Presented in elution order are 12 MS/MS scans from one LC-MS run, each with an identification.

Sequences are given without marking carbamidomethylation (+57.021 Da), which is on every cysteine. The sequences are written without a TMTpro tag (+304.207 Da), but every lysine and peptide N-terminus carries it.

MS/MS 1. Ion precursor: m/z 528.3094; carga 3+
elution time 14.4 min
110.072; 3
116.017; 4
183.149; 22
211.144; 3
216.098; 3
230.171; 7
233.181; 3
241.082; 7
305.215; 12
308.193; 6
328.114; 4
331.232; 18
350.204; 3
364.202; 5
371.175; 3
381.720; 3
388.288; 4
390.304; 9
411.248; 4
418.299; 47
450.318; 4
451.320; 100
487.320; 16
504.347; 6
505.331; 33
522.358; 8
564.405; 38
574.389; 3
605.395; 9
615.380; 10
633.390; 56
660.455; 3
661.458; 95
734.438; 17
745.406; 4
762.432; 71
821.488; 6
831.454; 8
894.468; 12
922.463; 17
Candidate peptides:
  LSQECPIK	0.99
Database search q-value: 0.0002
Order not fixed by the main ion series: none
Peak annotations:
ion	m/z
int. PI-CO	183.15
int. PI	211.14
int. SQ	216.10
tag ion	305.22
y3++	331.23
int. CPI	371.18
a1	390.30
y4++	411.25
b1	418.30
y1	451.32
b2-H2O	487.32
b2	505.33
y2	564.41
a3	605.40
b3-H2O	615.38
b3	633.39
y3	661.46
a4	734.44
b4-NH3	745.41
b4	762.43
y4	821.49
a5	894.47
b5	922.46

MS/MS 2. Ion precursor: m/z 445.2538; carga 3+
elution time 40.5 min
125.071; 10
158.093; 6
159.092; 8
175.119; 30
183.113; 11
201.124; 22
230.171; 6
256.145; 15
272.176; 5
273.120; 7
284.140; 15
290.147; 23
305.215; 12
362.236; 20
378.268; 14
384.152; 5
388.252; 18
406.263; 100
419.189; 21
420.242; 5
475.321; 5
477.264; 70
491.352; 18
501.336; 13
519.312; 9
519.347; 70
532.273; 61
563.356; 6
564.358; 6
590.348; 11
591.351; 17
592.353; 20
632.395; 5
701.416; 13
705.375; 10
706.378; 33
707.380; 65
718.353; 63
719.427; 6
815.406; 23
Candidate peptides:
  TIPWLEDR	0.99
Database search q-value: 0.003
Order not fixed by the main ion series: none
Peak annotations:
ion	m/z
y1-NH3	158.09
immonium W	159.09
y1	175.12
int. PW-CO	256.15
y2-NH3	273.12
int. PW	284.14
y2	290.15
tag ion	305.22
a1	378.27
b1	406.26
y3	419.19
a2	491.35
b2-H2O	501.34
b2	519.35
y4	532.27
y5	718.35
y6	815.41

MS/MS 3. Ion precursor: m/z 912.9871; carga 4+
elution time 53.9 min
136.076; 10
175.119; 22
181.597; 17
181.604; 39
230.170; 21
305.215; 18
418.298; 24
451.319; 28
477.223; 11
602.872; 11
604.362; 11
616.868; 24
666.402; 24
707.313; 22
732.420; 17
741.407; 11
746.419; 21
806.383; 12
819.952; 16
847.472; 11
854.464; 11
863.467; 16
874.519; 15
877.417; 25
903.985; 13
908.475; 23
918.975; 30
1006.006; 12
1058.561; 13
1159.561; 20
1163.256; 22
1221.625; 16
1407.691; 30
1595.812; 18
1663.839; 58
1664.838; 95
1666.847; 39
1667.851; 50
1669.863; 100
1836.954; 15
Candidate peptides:
  SKGFGFVCFSSPEEATKAVTEMNGR	0.90
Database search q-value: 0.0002
Order not fixed by the main ion series: S1-F6, P12-E14, A15-K17, T20-E21, M22-G24
Peak annotations:
ion	m/z
y1	175.12
tag ion	305.22
y4	477.22
b6++	616.87
b7++	666.40
y6	707.31
y11++	741.41
b8++	746.42
y7	806.38
b9++	819.95
b10-H2O++	854.46
b10++	863.47
y8	877.42
precursor-H2O++++	908.48
y14++	918.98
y16++	1006.01
y18++	1159.56
y14	1836.95

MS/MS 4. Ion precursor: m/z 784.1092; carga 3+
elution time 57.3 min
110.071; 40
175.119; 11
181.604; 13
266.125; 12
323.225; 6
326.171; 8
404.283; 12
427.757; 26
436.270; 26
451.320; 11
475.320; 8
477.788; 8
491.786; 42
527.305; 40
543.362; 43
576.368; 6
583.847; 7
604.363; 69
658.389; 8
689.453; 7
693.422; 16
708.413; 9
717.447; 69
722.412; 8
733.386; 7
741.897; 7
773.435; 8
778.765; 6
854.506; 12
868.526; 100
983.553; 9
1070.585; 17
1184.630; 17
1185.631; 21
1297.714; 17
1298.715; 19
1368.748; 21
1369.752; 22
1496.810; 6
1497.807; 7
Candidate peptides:
  VAEIHQALNSDPIDLAALR	0.99
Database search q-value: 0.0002
Order not fixed by the main ion series: P12-I13, L15-L18
Peak annotations:
ion	m/z
immonium H	110.07
y1	175.12
int. HQ	266.13
int. DPI	326.17
b1	404.28
b5++	427.76
b2	475.32
b6++	491.79
b7++	527.31
y5	543.36
a3	576.37
b8++	583.85
b3	604.36
y6	658.39
a4	689.45
b4	717.45
b11-NH3++	733.39
b11++	741.90
b5	854.51
y8	868.53
y9	983.55
y10	1070.59
y11	1184.63
y11 isotope	1185.63
y12	1297.71
y12 isotope	1298.72
y13	1368.75
y13 isotope	1369.75
y14	1496.81
y14 isotope	1497.81

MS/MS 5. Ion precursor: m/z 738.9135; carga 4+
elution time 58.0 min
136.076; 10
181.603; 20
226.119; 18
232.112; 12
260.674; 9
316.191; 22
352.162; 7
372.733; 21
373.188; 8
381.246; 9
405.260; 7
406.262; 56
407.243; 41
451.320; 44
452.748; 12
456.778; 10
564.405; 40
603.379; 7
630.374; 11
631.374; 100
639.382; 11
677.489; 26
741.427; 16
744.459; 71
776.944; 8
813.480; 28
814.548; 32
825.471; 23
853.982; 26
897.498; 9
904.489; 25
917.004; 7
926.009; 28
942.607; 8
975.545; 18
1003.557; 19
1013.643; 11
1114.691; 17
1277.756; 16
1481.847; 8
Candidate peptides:
  TPQICVVGSGPAGFYTAQHLLK	0.99
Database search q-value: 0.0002
Order not fixed by the main ion series: P2-Q3, G13-F14
Peak annotations:
ion	m/z
immonium Y	136.08
int. PQ	226.12
int. ICV	373.19
b1	406.26
y1	451.32
y2	564.41
a3	603.38
y8-H2O++	630.37
b3	631.37
y8++	639.38
y3	677.49
y10++	741.43
b4	744.46
y11++	776.94
y4	814.55
y12++	825.47
y13++	853.98
y14++	897.50
b5	904.49
y15-H2O++	917.00
y15++	926.01
y5	942.61
y16++	975.55
b6	1003.56
y6	1013.64
y7	1114.69
y8	1277.76
y10	1481.85

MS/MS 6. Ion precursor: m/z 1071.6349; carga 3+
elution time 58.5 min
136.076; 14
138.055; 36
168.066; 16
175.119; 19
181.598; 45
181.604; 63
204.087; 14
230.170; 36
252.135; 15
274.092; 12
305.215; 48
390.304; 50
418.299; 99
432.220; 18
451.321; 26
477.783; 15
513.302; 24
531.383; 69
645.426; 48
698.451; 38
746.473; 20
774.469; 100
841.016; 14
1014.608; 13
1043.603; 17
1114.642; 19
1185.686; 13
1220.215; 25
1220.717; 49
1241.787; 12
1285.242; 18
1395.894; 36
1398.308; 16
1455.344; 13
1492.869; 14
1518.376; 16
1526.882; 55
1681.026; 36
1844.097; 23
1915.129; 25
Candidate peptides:
  IINEPTAAAIAYGLDKKVGAER	0.99
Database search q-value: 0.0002
Order not fixed by the main ion series: P5-A7, G13-D15, K16-V18, G19-E21
Peak annotations:
ion	m/z
immonium Y	136.08
y1	175.12
tag ion	305.22
a1	390.30
b1	418.30
y4	432.22
b2	531.38
b3	645.43
y7++	698.45
a4	746.47
b4	774.47
y10++	841.02
y13++	1014.61
b7	1043.60
b8	1114.64
b9	1185.69
y18++	1220.22
y18++ isotope	1220.72
y7	1395.89
y21++	1398.31
y10	1681.03
y11	1844.10
y12	1915.13

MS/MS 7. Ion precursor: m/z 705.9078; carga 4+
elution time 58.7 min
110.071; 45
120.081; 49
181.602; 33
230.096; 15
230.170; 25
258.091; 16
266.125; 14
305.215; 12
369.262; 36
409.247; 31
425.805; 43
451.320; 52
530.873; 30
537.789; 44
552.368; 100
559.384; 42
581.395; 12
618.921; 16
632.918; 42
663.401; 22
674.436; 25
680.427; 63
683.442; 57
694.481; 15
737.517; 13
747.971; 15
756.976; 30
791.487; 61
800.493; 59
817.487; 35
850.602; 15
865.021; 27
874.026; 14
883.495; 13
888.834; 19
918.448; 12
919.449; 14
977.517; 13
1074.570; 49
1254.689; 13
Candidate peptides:
  KLPLGFTFSFPCHQTK	0.99
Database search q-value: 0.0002
Order not fixed by the main ion series: P3-L4
Peak annotations:
ion	m/z
immonium H	110.07
immonium F	120.08
int. PC-CO	230.10
int. PC	258.09
int. HQ	266.13
tag ion	305.22
b1++	369.26
y4++	409.25
b2++	425.81
y1	451.32
b4++	530.87
y6++	537.79
y2	552.37
b5++	559.38
b6++	632.92
y3-NH3	663.40
b7-H2O++	674.44
y3	680.43
b7++	683.44
b1	737.52
b8-H2O++	747.97
b8++	756.98
b9-H2O++	791.49
b9++	800.49
y4	817.49
b2	850.60
b10-H2O++	865.02
b10++	874.03
y5	977.52
y6	1074.57

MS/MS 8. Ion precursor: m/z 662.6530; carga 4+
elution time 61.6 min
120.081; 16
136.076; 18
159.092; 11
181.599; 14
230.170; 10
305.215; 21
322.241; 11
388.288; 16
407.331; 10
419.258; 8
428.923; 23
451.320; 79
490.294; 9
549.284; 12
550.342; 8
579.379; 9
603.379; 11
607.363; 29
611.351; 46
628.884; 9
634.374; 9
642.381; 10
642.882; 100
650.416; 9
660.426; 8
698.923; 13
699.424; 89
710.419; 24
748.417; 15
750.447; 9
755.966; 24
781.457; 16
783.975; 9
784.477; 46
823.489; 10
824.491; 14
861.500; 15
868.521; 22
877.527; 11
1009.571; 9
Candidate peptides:
  SKFGANAILGVSLAVCK	0.99
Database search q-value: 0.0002
Order not fixed by the main ion series: S1-A5, V11-S12
Peak annotations:
ion	m/z
immonium F	120.08
tag ion	305.22
y1	451.32
b5++	550.34
b6++	607.36
y2	611.35
b7-NH3++	634.37
b7++	642.88
b8++	699.42
y3	710.42
b9++	755.97
y4	781.46
b10++	784.48
b12-H2O++	868.52
b12++	877.53

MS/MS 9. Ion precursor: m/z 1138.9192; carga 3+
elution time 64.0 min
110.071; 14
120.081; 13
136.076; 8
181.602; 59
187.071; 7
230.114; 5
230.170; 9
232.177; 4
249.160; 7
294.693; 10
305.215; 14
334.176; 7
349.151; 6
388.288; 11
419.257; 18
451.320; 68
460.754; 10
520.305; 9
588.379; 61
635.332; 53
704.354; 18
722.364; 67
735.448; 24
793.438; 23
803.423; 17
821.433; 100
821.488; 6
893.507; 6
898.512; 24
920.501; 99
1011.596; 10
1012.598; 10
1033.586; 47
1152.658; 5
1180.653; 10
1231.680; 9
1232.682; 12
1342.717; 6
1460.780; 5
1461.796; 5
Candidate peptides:
  NTDSVVIFSGEGSDELTQGYIYFHK	0.99
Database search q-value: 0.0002
Order not fixed by the main ion series: S9-L16, T17-Q18, G19-Y20
Peak annotations:
ion	m/z
immonium H	110.07
immonium F	120.08
immonium Y	136.08
int. GE	187.07
int. TQ	230.11
y2++	294.69
tag ion	305.22
int. GYI	334.18
int. QGY	349.15
b1	419.26
y1	451.32
b2	520.31
y2	588.38
b3	635.33
b4-H2O	704.35
b4	722.36
y3	735.45
a5	793.44
b5-H2O	803.42
b5	821.43
y4	898.51
b6	920.50
y5	1011.60
y5 isotope	1012.60
b7	1033.59
a8	1152.66
b8	1180.65
y7	1231.68
y7 isotope	1232.68
y8-NH3	1342.72
y9	1460.78

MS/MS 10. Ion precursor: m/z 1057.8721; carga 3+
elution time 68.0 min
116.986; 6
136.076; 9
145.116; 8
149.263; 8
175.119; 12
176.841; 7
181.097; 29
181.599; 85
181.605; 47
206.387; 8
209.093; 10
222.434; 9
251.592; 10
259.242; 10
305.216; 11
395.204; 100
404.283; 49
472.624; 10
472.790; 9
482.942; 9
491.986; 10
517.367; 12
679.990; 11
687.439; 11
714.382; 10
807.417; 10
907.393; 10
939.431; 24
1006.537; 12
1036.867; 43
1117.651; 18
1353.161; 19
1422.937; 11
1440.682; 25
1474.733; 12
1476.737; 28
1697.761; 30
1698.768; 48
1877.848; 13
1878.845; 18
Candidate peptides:
  VISTGVQAGIPM[Oxidation]PCFTTALSFYDGYR	0.90
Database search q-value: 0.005
Order not fixed by the main ion series: S3-G9, I10-M12, P13-C14, F15-L19, S20-D23, G24-Y25
Peak annotations:
ion	m/z
immonium Y	136.08
y1	175.12
tag ion	305.22
y3	395.20
b1	404.28
b2	517.37
b4-H2O	687.44
y7	907.39
b9	1117.65
y12	1440.68
y14	1697.76
y14 isotope	1698.77
y16-CH4SO	1877.85
y16-CH4SO isotope	1878.85

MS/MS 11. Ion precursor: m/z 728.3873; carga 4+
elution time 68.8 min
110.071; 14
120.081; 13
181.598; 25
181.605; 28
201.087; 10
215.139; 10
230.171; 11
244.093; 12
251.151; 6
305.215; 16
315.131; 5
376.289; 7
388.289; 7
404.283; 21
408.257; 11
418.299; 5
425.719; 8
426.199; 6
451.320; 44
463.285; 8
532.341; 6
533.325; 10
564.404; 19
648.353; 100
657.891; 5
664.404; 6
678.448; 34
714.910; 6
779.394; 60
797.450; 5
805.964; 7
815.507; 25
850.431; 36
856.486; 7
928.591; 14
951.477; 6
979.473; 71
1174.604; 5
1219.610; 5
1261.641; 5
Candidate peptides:
  VEDM[Oxidation]AELTCLNEASVLHNLK	0.99
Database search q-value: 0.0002
Order not fixed by the main ion series: M4-L10, E12-V15
Peak annotations:
ion	m/z
immonium H	110.07
int. AE	201.09
int. LT	215.14
int. NE	244.09
int. LH	251.15
tag ion	305.22
int. NEA	315.13
a1	376.29
b1	404.28
y4++	408.26
y1	451.32
b2	533.33
y2	564.40
b3	648.35
y9++	657.89
y3	678.45
y10++	714.91
y4	815.51
y5	928.59

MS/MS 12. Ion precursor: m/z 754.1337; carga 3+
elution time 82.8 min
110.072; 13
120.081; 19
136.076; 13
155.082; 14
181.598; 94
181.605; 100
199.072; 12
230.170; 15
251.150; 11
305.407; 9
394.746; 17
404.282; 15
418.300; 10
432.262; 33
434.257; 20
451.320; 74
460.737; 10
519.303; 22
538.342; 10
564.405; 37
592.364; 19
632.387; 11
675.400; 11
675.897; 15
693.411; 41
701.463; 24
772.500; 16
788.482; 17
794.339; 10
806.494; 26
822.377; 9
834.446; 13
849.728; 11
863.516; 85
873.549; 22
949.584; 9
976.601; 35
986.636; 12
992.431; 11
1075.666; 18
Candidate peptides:
  STVTIGLVQALTAHLK	0.99
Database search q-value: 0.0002
Order not fixed by the main ion series: S1-V3, Q9-A10
Peak annotations:
ion	m/z
immonium H	110.07
int. HL	251.15
y1	451.32
y2	564.41
b3	592.36
b4-H2O	675.40
b4	693.41
y3	701.46
y4	772.50
b5-H2O	788.48
b5	806.49
b6	863.52
y5	873.55
b7	976.60
y6	986.64
b8	1075.67

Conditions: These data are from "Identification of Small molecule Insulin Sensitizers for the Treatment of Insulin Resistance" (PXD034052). This one is from Mus musculus. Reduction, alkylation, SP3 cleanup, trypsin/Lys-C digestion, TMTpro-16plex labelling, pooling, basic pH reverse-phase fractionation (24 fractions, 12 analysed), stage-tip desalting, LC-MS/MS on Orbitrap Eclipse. Proteins were proteolysed with trypsin. These are HCD spectra acquired on Orbitrap Eclipse.